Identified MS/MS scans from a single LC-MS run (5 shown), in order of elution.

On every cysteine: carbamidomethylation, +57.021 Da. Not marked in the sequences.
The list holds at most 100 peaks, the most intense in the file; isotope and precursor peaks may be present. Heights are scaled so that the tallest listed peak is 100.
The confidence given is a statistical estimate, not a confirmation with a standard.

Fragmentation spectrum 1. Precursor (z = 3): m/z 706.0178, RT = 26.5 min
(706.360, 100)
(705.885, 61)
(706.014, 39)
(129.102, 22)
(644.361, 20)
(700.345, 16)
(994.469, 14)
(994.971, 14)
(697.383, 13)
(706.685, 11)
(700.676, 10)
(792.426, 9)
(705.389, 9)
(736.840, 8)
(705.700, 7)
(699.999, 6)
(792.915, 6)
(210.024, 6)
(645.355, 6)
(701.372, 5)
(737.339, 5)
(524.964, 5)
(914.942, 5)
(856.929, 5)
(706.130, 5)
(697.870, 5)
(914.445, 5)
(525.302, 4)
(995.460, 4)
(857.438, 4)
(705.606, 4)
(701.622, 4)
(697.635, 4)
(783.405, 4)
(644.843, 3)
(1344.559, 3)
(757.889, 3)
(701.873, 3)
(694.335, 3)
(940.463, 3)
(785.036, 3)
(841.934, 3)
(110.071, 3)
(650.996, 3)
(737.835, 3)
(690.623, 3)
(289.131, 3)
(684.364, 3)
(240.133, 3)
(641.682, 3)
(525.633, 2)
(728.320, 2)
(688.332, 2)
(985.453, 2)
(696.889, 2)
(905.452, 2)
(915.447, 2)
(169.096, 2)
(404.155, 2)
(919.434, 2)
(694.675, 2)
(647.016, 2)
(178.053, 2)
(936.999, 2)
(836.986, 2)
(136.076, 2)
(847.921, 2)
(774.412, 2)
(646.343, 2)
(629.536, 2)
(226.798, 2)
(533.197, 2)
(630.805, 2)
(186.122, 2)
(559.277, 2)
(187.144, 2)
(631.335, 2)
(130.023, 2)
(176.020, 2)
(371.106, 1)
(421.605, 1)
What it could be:
1. KCDEPILSNRSGDHRGKF - very likely, 90%
Matched intensity: 35%
Cleavages seen: 6 of 17
Matched peaks: y5 at 644.361 | y11^2 at 630.805 | y14^2 at 792.426 | y15^2 at 856.929 | y16^2 at 914.445 | y17^2 at 994.469 | b2 at 289.131 | b3 at 404.155 | b4 at 533.197 | b13^2 at 736.840 | y14-H2O^2 at 783.405 | y15-H2O^2 at 847.921 | y16-H2O^2 at 905.452 | y17-H2O^2 at 985.453 | b13-NH3^2 at 728.320 | precursor-H2O^3 at 699.999 | precursor-NH3^3 at 700.345 | precursor^3 at 706.014 | internal PILSN at 525.302 | imm. H at 110.071 | precursor-NH3^3 M+1 at 700.676 | b13^2 M+1 at 737.339 | b13^2 M+2 at 737.835 | y15^2 M+1 at 857.438 | y16^2 M+1 at 914.942 | y16^2 M+2 at 915.447 | y17^2 M+1 at 994.971

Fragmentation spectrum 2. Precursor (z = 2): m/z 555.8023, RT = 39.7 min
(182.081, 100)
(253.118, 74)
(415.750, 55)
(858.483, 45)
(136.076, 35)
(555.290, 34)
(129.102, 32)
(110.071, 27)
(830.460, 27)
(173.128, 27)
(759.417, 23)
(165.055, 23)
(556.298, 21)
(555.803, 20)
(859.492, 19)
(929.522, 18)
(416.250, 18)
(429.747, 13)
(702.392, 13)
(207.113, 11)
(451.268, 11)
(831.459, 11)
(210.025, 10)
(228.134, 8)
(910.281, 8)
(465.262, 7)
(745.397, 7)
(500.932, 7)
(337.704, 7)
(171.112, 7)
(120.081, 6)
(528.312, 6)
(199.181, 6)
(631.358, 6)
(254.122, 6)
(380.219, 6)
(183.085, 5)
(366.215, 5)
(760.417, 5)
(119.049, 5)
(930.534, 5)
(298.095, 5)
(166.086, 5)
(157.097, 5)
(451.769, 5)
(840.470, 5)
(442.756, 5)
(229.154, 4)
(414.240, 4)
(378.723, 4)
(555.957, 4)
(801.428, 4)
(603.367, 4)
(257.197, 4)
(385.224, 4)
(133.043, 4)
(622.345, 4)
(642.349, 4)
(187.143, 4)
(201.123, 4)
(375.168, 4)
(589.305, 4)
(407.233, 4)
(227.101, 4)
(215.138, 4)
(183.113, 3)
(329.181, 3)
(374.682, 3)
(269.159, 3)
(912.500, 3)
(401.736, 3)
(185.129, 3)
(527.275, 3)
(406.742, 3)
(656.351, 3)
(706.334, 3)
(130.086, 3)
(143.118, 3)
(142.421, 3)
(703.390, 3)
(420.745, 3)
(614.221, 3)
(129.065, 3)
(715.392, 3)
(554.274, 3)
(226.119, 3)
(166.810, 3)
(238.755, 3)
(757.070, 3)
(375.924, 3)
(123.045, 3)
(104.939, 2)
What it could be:
1. KKCTIAGVAY - near certain, 99%
Matched intensity: 51%
Cleavages seen: 6 of 9
Matched peaks: y1 at 182.081 | y2 at 253.118 | b2 at 257.197 | b5 at 631.358 | b6 at 702.392 | b7 at 759.417 | b8 at 858.483 | b8^2 at 429.747 | b9 at 929.522 | b9^2 at 465.262 | b8-H2O at 840.470 | b8-H2O^2 at 420.745 | b9-NH3 at 912.500 | a5 at 603.367 | precursor^2 at 555.803 | internal AG at 129.065 | internal GV-CO at 129.102 | internal VA-CO at 143.118 | internal GV at 157.097 | internal VA at 171.112 | internal IA at 185.129 | internal TI-CO at 187.143 | internal TI at 215.138 | internal AGV at 228.134 | internal CTI at 375.168 | imm. C(cam) at 133.043 | imm. Y at 136.076 | y1 M+1 at 183.085 | y2 M+1 at 254.122 | b6 M+1 at 703.390 | b7 M+1 at 760.417 | b8 M+1 at 859.492

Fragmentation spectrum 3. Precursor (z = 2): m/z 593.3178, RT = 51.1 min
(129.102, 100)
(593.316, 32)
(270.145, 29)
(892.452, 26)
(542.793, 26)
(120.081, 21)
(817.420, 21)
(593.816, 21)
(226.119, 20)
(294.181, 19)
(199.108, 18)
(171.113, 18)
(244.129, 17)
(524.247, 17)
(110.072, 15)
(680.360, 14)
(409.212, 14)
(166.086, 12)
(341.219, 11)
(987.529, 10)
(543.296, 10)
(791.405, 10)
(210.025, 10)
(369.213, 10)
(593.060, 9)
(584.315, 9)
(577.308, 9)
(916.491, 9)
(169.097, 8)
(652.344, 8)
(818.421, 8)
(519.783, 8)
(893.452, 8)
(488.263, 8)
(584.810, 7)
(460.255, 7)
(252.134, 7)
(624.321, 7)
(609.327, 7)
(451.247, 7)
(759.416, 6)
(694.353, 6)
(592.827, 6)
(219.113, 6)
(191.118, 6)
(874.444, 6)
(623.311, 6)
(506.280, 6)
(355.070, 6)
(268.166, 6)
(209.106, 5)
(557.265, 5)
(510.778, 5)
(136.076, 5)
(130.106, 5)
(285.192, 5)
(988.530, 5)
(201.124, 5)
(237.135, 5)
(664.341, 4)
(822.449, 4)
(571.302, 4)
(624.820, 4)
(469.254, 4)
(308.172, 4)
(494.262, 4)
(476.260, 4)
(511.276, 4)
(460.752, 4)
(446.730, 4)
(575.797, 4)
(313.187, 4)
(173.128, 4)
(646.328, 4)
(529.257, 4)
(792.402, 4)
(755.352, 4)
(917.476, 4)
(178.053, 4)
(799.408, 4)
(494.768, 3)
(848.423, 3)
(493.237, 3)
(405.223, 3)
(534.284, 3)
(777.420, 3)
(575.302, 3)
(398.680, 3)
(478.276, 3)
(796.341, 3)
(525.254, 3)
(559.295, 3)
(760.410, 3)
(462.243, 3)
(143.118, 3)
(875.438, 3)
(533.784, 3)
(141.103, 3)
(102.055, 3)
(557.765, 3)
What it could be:
1. TPAVHASLDKF - near certain, 99%
Matched intensity: 58%
Cleavages seen: 10 of 10
Matched peaks: y1 at 166.086 | y2 at 294.181 | y3 at 409.212 | y5 at 609.327 | y6 at 680.360 | y7 at 817.420 | y8 at 916.491 | y9 at 987.529 | y9^2 at 494.262 | y10^2 at 542.793 | b2 at 199.108 | b3 at 270.145 | b4 at 369.213 | b6 at 577.308 | b7 at 664.341 | b8 at 777.420 | b9 at 892.452 | b9^2 at 446.730 | b10^2 at 510.778 | y7-H2O at 799.408 | y10-H2O^2 at 533.784 | y10-NH3^2 at 534.284 | b3-H2O at 252.134 | b5-H2O at 488.263 | b6-H2O at 559.295 | b7-H2O at 646.328 | b8-H2O at 759.416 | b9-H2O at 874.444 | a2 at 171.113 | a4 at 341.219 | precursor-H2O^2 at 584.315 | precursor^2 at 593.316 | internal PA-CO at 141.103 | internal PA at 169.097 | internal SL-CO at 173.128 | internal SL at 201.124 | internal VH at 237.135 | internal DK at 244.129 | internal PAV at 268.166 | internal AVH at 308.172 | internal PAVH at 405.223 | internal PAVHA at 476.260 | imm. H at 110.072 | imm. F at 120.081 | y9^2 M+1 at 494.768 | b10^2 M+1 at 511.276 | y10^2 M+1 at 543.296 | precursor^2 M+1 at 593.816 | y7 M+1 at 818.421 | b9 M+1 at 893.452 | y9 M+1 at 988.530

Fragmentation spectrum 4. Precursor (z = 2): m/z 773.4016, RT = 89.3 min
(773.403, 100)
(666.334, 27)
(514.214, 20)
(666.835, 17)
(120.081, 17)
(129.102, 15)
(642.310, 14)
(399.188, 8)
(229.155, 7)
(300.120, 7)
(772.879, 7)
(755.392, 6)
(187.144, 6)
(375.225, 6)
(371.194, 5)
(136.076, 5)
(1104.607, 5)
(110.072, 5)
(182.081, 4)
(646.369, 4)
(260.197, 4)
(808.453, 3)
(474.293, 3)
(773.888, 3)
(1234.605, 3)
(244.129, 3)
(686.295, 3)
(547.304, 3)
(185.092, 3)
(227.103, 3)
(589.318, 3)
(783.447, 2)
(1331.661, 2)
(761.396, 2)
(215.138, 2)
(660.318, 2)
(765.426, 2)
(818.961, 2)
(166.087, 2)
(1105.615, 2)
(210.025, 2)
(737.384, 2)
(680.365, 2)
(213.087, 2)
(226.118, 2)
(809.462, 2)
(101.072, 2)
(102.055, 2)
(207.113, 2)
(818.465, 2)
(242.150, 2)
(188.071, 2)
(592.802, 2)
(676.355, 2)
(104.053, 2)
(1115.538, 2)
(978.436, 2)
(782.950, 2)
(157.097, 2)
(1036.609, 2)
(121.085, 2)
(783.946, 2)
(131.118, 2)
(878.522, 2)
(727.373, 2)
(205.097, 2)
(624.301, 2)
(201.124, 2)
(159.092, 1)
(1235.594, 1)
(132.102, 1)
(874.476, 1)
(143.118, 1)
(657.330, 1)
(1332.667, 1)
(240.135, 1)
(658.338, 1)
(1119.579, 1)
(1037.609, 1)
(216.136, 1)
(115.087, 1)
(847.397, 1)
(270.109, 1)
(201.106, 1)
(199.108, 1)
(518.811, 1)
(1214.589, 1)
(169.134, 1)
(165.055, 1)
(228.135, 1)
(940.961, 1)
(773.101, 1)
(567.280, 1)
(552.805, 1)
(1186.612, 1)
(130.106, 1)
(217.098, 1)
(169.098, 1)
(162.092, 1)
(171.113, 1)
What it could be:
1. TLPDGSTLDVGPARF - near certain, 99%
Matched intensity: 46%
Cleavages seen: 8 of 14
Matched peaks: y1 at 166.087 | y5 at 547.304 | y6 at 646.369 | y7 at 761.396 | y8 at 874.476 | y11 at 1119.579 | y12 at 1234.605 | y13 at 1331.661 | y13^2 at 666.334 | b2 at 215.138 | y13-H2O^2 at 657.330 | a2 at 187.144 | precursor^2 at 773.403 | internal GPA at 226.118 | internal PDG at 270.109 | imm. F at 120.081 | imm. F M+1 at 121.085 | y13^2 M+1 at 666.835 | y13 M+1 at 1332.667

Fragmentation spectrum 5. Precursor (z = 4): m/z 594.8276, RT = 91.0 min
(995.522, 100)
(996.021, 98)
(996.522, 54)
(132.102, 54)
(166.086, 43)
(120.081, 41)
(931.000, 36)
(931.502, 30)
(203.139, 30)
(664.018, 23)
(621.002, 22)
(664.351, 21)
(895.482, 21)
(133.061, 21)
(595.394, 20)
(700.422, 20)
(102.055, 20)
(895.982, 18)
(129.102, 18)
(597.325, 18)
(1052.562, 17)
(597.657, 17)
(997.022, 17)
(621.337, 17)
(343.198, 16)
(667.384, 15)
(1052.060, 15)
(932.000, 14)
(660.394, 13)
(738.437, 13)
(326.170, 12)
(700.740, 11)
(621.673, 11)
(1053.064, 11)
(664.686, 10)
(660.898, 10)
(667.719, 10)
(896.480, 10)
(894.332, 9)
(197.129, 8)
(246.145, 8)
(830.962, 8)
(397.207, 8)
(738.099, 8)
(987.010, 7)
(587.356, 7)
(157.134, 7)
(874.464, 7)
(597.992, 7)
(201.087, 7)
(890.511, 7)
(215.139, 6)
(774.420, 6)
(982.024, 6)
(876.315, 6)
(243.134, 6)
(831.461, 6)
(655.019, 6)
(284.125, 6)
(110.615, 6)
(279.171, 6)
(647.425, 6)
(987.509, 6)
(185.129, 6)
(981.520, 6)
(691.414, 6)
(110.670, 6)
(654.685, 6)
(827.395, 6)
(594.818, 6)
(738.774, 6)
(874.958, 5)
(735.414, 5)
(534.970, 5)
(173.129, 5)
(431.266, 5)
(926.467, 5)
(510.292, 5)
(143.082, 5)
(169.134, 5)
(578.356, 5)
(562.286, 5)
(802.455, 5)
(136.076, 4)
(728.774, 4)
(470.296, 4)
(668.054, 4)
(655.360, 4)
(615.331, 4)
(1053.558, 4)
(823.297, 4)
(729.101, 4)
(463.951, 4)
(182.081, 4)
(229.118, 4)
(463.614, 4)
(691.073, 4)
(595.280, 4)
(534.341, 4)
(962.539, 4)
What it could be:
1. IEKVHQLETQNRALEAELAAL - near certain, 99%
Matched intensity: 59%
Cleavages seen: 11 of 20
Matched peaks: y1 at 132.102 | y2 at 203.139 | b2 at 243.134 | b4 at 470.296 | b6 at 735.414 | b13^2 at 774.420 | b14^2 at 830.962 | b15^2 at 895.482 | b15^3 at 597.325 | b16^2 at 931.000 | b16^3 at 621.002 | b17^2 at 995.522 | b17^3 at 664.018 | b18^2 at 1052.060 | y2-H2O at 185.129 | b17-NH3^2 at 987.010 | a2 at 215.139 | internal AA at 143.082 | internal EA at 201.087 | imm. E at 102.055 | b15^3 M+1 at 597.657 | b15^3 M+2 at 597.992 | b16^3 M+1 at 621.337 | b16^3 M+2 at 621.673 | b17^3 M+1 at 664.351 | b17^3 M+2 at 664.686 | b14^2 M+1 at 831.461 | b15^2 M+1 at 895.982 | b15^2 M+2 at 896.480 | b16^2 M+1 at 931.502 | b16^2 M+2 at 932.000 | b17-NH3^2 M+1 at 987.509 | b17^2 M+1 at 996.021 | b17^2 M+2 at 996.522 | b17^2 M+3 at 997.022 | b18^2 M+1 at 1052.562 | b18^2 M+2 at 1053.064 | b18^2 M+3 at 1053.558

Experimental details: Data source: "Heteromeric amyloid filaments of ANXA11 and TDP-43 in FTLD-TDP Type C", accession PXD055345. This sample is of Homo sapiens origin. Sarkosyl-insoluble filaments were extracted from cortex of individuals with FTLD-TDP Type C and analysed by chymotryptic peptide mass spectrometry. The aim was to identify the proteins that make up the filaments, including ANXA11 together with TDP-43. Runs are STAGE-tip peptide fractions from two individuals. Sample conditions: material: prefrontal cortex, sarkosyl-insoluble filament extract; clinical group: FTLD-TDP type C; extract: sarkosyl-insoluble, chymotrypsin digest; fraction: 3. The digest was prepared with chymotrypsin. Precursors were fragmented using HCD; instrument: Q Exactive Plus.